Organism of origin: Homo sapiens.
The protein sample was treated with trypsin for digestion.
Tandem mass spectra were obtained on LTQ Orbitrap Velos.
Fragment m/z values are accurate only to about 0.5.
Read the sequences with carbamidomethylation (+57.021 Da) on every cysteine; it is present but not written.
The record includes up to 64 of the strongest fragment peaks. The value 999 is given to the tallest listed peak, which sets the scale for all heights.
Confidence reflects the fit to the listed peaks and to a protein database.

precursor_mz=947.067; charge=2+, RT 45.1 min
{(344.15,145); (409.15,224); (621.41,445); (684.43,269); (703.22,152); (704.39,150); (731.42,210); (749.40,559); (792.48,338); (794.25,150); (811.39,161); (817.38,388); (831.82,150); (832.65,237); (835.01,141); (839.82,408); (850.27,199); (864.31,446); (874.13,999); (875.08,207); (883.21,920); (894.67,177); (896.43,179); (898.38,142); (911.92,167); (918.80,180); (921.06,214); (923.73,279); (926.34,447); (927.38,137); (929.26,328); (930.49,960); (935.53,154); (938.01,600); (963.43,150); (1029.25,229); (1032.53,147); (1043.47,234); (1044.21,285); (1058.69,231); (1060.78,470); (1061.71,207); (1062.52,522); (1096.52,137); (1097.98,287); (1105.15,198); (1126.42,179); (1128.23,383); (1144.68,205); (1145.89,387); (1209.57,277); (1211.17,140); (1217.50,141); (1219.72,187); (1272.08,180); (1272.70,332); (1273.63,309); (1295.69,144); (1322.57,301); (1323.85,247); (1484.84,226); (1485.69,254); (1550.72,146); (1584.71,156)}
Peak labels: 409.15 y3 +VYK, 621.41 y5 +PD, 749.40 y6 +K, 850.27 y7 +T, 963.43 y8 +I, 1062.52 y9 +V, 1209.57 y10 +F, 1322.57 y11 +L, 839.82 y14++ +KNI, 883.21 y15++ +S, 344.15 b3 +KSK, 684.43 b6 +NIL, 930.49 b8 +FV, 1043.47 b9 +I, 1144.68 b10 +T, 1272.70 b11 +K, 1484.84 b13 +PD, 792.48 b14++ +V, 731.42 y6-H2O, 874.13 b15++ or y15-H2O++, 938.01 precursor-H2O++, 1273.63 b11 isotope, 1485.69 b13 isotope
Putative IDs: {"KSKNILFVITKPDVYK": 0.99}
Modifications: none; Molecular formula: C90H149N21O23; Calculated mass: 1892.1135 Da; Explained intensity: 50%; Backbone bonds with an ion: 12 of 15; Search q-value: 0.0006